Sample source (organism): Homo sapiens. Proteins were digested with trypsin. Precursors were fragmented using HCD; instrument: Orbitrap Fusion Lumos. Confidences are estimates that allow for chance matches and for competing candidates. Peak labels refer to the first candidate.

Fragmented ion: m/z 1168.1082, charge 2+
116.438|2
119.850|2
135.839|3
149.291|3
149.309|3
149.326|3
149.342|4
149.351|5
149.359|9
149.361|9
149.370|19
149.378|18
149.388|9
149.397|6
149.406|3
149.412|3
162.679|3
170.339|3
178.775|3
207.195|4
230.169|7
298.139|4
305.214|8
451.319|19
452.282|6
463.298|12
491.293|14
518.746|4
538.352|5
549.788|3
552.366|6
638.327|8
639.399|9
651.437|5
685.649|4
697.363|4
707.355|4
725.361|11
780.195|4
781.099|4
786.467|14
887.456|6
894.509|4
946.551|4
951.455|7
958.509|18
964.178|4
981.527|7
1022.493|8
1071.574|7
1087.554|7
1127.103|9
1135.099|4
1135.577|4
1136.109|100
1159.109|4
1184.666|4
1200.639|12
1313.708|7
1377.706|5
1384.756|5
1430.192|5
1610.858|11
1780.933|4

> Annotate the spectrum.
451.319 y1; 552.366 y2; 639.399 y3; 786.467 y4; 958.509 y6; 1087.554 y7; 1200.639 y8; 1384.756 y10; 1610.858 y12; 491.293 b1; 638.327 b2; 725.361 b3; 951.455 b5; 1022.493 b6; 1135.577 b7; 1377.706 b9; 1780.933 y14-64; 707.355 b3-18; 887.456 b5-64; 1071.574 b7-64; 1184.666 b8-64; 1313.708 b9-64; 463.298 a1; 697.363 a3; 1136.109 precursor-64^2; 1159.109 precursor-18^2; 298.139 int. PEA; 305.214 cleaved tag

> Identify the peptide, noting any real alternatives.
{"[+304.2071]-WM[+15.9949]SPEAILEGDFSTK[+304.2071]": "near certain, 99%"}

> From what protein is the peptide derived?
Inactive tyrosine-protein kinase 7 (PTK7, Q13308), residues 972 to 986.

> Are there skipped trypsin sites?
The peptide contains none.

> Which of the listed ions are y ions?
y1, y2, y3, y4, y6, y7, y8, y10 and y12.

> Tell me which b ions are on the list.
b1, b2, b3, b5, b6, b7 and b9.